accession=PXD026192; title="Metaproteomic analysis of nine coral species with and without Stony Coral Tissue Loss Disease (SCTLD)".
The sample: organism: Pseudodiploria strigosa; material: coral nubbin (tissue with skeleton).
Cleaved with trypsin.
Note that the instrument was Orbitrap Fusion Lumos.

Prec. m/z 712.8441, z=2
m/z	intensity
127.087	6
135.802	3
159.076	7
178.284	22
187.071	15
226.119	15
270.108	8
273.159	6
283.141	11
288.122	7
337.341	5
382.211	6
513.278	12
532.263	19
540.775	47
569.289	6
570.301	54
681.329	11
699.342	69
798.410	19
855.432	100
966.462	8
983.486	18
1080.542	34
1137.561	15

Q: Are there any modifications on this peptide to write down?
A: No.

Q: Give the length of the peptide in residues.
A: A total of 15 residues.

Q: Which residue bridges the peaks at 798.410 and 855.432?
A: With a residue mass of 57.021, glycine (G) matches the gap of 57.022.

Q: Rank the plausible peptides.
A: GETGPQGVEGPSGPR (very high)

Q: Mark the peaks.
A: 513.278 y(5), 570.301 y(6) +G, 699.342 y(7) +E, 798.410 y(8) +V, 855.432 y(9) +G, 983.486 y(10) +Q, 1080.542 y(11) +P, 540.775 y(11)(2+), 1137.561 y(12) +G, 569.289 y(12)(2+), 187.071 b(2) +GE, 288.122 b(3) +T, 681.329 y(7)-H2O, 966.462 y(10)-NH3, 532.263 y(11)-NH3(2+), 270.108 b(3)-H2O, 159.076 a(2), 226.119 internal-PQ, 283.141 internal-GPQ, 382.211 internal-PQGV

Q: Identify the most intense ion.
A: What appears at m/z 855.432 is y(9), namely the last 9 residues (GVEGPSGPR), charge 1+.